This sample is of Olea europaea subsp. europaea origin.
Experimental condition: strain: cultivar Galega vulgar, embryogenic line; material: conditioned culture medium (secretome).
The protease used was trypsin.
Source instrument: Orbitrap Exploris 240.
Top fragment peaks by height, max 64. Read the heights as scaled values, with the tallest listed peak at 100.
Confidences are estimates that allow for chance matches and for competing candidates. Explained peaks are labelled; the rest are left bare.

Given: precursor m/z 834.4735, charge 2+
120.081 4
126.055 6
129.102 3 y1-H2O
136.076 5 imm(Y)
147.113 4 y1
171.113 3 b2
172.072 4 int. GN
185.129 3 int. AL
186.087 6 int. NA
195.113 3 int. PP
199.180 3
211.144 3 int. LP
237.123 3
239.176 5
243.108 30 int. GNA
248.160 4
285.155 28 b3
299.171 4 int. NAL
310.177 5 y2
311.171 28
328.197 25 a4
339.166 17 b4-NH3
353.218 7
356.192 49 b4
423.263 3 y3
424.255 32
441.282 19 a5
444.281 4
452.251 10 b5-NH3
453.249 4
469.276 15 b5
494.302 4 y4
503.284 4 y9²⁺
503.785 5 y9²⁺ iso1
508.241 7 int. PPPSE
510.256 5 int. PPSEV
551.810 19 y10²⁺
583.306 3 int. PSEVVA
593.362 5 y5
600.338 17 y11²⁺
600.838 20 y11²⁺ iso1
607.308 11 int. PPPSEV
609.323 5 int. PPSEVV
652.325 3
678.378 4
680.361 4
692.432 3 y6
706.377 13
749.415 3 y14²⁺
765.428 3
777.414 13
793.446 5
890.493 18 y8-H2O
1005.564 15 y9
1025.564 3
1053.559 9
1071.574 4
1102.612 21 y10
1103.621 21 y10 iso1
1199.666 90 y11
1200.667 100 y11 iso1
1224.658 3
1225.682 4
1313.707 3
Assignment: LGNALPPPSEVVALYK
Confidence: almost certain
Formula: C78H126N18O22 | Theoretical neutral mass: 1666.9294 Da | Error: +1.8 ppm | Bonds covered: 12 of 15 | Species: Olea europaea | Precursor neutral mass: 1666.932 Da | Residues whose order the peaks leave open: L1-G2, P8-E10